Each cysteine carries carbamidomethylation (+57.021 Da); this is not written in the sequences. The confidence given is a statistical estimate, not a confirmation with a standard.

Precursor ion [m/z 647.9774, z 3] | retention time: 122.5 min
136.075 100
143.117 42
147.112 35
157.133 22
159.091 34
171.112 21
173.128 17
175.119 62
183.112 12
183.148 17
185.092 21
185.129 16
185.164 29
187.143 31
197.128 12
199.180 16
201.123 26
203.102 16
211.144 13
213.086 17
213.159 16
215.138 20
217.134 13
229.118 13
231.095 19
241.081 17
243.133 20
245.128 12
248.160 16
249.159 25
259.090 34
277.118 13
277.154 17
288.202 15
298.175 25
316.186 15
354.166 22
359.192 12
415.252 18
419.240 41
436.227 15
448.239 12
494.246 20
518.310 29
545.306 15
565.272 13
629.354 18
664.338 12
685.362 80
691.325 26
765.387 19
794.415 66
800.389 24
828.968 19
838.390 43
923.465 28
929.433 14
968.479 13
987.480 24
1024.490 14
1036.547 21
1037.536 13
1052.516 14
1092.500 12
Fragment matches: 136.075 = Y immonium; 175.119 = y1; 249.159 = a2; 277.154 = b2; 685.362 = y6; 800.389 = y7; 929.433 = y8; 1092.500 = y9
Plausible peptides:
1. IYIDPFTYEDPNEAVR 90%
Modified residues: none
Calculated monoisotopic mass: 1940.9156 Da
Bond coverage: 6 of 15
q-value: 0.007

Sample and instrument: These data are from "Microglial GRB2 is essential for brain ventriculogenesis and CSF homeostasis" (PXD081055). Material from Mus musculus was analysed. Recorded for this sample: material: whole brain; genotype: microglia-specific Grb2 knockout (Cx3cr1-Cre Grb2 fl/fl); health: hydrocephalus. The enzyme used for digestion was trypsin. The mass spectrometer used was Q Exactive Plus, with HCD as the fragmentation method.